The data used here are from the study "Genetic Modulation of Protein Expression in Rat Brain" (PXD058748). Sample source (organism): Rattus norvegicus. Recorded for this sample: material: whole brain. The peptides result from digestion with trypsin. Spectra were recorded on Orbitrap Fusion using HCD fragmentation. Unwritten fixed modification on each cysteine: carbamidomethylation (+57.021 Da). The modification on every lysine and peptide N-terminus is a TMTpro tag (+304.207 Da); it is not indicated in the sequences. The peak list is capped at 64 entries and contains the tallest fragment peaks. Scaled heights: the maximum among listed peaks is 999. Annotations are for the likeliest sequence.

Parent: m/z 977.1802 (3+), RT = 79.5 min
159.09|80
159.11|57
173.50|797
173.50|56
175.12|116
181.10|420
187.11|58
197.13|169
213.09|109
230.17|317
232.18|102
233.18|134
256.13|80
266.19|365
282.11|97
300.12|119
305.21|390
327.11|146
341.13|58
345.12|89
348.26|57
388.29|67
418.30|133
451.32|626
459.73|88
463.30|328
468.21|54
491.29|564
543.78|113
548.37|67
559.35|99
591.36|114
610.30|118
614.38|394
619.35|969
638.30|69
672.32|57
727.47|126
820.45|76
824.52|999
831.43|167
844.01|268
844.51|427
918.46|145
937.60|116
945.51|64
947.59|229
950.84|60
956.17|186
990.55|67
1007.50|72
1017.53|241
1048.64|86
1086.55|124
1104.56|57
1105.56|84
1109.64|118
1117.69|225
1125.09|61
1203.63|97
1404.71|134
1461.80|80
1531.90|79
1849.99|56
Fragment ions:
mz,ion
451.32,y1 +K
614.38,y2 +Y
727.47,y3 +L
824.52,y4 +P
937.60,y5 +I
491.29,b1 +W
619.35,b2 +Q
831.43,b4 +PD
918.46,b5 +S
1017.53,b6 +V
1104.56,b7 +S
1203.63,b8 +V
1404.71,b10 +SN
1117.69,y7-CH4SO
1461.80,y10-CH4SO
1086.55,b7-H2O
463.30,a1
159.11,SV-CO internal
187.11,SV internal
213.09,PD internal
282.11,PDS-H2O internal
300.12,PDS internal
327.11,PSC-H2O internal
345.12,PSC internal
159.09,immonium W
305.21,cleaved tag
Rank 1: WQPDSVSVSNPSCPM[+15.9949]IPLYK
Reliability: 90%
Alternative assignments: none close
Modifications: oxidation on M15 | Intensity explained: 54% | Bond coverage: 13 of 19 | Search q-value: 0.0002 | Measured neutral mass: 2928.519 Da